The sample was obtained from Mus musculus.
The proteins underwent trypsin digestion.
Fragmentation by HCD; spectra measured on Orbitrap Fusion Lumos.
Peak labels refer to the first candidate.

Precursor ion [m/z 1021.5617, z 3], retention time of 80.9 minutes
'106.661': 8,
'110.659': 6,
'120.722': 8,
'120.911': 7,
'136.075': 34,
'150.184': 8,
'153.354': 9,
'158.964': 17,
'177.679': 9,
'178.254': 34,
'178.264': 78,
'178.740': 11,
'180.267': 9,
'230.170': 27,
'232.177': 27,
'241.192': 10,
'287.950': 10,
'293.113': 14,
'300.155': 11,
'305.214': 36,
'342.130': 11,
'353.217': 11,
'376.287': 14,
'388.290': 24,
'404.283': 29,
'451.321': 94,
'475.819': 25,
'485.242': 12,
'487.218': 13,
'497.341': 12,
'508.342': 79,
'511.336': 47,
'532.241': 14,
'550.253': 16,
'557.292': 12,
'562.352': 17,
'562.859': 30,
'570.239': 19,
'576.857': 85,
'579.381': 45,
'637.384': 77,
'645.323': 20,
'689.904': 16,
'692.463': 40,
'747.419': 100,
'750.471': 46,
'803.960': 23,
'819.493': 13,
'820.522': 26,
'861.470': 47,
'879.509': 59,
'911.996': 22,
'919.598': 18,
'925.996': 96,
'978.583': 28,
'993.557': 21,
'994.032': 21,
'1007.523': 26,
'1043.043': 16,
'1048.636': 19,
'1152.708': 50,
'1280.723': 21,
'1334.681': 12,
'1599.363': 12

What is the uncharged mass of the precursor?
The expression (m/z − 1.00728) × 3 evaluates to 3061.663 Da.

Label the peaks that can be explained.
451.321 (y(1)), 508.342 (y(2)), 637.384 (y(3)), 750.471 (y(4)), 879.509 (y(5)), 978.583 (y(6)), 404.283 (b(1)), 475.819 (b(3)^2), 511.336 (b(4)^2), 1152.708 (b(5)), 576.857 (b(5)^2), 689.904 (b(7)^2), 747.419 (b(8)^2), 803.960 (b(9)^2), 861.470 (b(10)^2), 925.996 (b(11)^2), 1007.523 (b(12)^2), 1043.043 (b(13)^2), 376.287 (a(1)), 293.113 (internal EY), 300.155 (internal AVE), 342.130 (internal PED), 570.239 (internal PEDID), 136.075 (imm. Y), 305.214 (intact tag)

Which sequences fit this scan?
[TMTpro]-VK[TMTpro]NAMPEDIDEYAVEIEGK[TMTpro]
Certainty: 0.99
Competing matches: none close